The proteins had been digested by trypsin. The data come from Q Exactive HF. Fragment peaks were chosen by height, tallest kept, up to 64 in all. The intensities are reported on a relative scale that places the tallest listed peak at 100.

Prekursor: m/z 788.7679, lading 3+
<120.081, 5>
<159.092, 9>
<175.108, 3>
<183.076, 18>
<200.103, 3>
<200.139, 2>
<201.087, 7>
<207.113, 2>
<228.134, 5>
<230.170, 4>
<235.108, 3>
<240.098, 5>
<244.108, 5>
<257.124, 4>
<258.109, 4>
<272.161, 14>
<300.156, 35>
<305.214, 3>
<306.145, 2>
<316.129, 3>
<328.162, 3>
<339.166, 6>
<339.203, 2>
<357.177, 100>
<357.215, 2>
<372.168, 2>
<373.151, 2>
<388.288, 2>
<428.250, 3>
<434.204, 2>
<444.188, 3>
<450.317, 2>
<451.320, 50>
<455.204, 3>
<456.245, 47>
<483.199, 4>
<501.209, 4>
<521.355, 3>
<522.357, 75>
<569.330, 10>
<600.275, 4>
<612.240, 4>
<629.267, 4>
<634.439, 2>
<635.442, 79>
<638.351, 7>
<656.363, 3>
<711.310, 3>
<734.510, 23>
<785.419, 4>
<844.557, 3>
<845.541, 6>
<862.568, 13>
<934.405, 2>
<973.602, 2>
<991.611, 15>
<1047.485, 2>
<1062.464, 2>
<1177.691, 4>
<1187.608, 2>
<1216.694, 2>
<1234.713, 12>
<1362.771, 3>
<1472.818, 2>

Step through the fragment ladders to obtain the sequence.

For the precursor at m/z 788.7679 in charge state 3+, the neutral mass is 2363.282 Da.

y ladder from the C-terminus, baseline water + proton = 19.018:
y1 451.320: +432.302 = K(+304.21)
y2 522.357: +71.037 = A
y3 635.442: +113.085 = L/I
y4 734.510: +99.068 = V
y5 862.568: +128.058 = Q
y6 991.611: +129.043 = E
y7 1177.691: +186.080 = W
y8 1234.713: +57.022 = G
y9 1362.771: +128.058 = Q
What is left from the last y ion to MH+: 1001.52 = a gap, not read here

The b-ion series, read from the N-terminus, with a start of 1.007 (one proton):
b2 201.087: +200.080 = a gap that could be A + E
b3 300.156: +99.069 = V
b4 357.177: +57.021 = G
b5 456.245: +99.068 = V
b6 569.330: +113.085 = L/I
b7 656.363: +87.033 = S
b(n) 1187.608: +531.245 = a gap, not read here

Across the two ladders, b 656.363 to the complement of y 1362.771: 346.16 = a gap, not read here

These steps get as far as <gap 200.080>VGVLS<gap 346.16>QGWEQVLAK[TMTpro], leaving the gaps open. Leu and Ile weigh the same, so both are written L.

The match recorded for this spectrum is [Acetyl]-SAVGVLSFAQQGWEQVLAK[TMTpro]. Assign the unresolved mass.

200.080: [Acetyl]-SA, 200.080 by calculation
346.16: FAQ, 346.164 by calculation
Whole peptide: calculated 2363.281 Da, measured 2363.282.

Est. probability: 99%
Fragment annotation:
451.320  y1
522.357  y2
635.442  y3
734.510  y4
862.568  y5
991.611  y6
1177.691  y7
1234.713  y8
1362.771  y9
201.087  b2
300.156  b3
357.177  b4
456.245  b5
569.330  b6
656.363  b7
1187.608  b12
845.541  y5-17
973.602  y6-18
1216.694  y8-18
1472.818  y10-18
183.076  b2-18
339.166  b4-18
638.351  b7-18
785.419  b8-18
272.161  a3
428.250  a5
200.103  int. AQ
200.139  int. QV-28
207.113  int. SF-28
228.134  int. QV
235.108  int. SF
240.098  int. EQ-18
244.108  int. GW
257.124  int. QQ
258.109  int. EQ
306.145  int. SFA
316.129  int. WE
328.162  int. AQQ
357.215  int. GVLS
372.168  int. QGW
373.151  int. GWE
434.204  int. SFAQ
444.188  int. WEQ
501.209  int. QGWE
120.081  immonium F
159.092  immonium W
305.214  cleaved tag